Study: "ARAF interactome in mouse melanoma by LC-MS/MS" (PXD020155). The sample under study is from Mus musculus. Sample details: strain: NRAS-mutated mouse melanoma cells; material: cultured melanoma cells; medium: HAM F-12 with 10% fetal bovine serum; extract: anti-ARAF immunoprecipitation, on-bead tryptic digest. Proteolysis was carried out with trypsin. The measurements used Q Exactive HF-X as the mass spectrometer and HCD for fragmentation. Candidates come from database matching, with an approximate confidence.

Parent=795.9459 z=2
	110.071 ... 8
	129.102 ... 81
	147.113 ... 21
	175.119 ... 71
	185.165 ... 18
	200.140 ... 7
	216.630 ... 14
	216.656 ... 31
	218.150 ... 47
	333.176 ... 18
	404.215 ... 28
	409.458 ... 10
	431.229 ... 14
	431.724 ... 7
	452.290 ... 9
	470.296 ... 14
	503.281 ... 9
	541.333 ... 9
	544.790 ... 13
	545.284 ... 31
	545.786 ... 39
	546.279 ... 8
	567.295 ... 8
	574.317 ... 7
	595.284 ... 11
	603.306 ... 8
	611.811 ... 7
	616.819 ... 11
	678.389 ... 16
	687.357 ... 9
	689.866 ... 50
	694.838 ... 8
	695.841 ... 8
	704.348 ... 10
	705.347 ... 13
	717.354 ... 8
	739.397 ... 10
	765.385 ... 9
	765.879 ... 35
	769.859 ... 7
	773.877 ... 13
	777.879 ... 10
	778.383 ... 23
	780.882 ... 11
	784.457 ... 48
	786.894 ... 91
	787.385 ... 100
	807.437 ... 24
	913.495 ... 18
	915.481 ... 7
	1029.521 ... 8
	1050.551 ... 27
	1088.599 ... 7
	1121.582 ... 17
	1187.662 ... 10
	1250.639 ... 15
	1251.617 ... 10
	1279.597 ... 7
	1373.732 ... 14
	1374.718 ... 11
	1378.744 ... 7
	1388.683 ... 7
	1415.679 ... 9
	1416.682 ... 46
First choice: IVKEAHEPLAVADAK
Confidence: 99%
Elemental formula: C71H119N19O22 | Calculated monoisotopic mass: 1589.8777 Da | Precursor mass error: -0.3 ppm | Bonds covered: 13 of 14 | Species: Mus musculus | Order taken from the database: P8-L9
Peak assignments:
129.10: y1-H2O+
689.87: y13++
784.46: y8+
218.15: y2+
404.22: y4+
1050.55: y10+
807.44: b7+
147.11: y1+
913.50: y9+
185.17: a2+
333.18: y3+
1121.58: y11+
678.39: b6+
1250.64: y12+
470.30: b4+
1373.73: b13+
616.82: y12-H2O++
1187.66: b11+
739.40: y14++
503.28: y5+
452.29: b4-H2O+
541.33: b5+
110.07: imm. H
574.32: y6+
200.14: y2-H2O+
1088.60: b10+
1378.74: y13+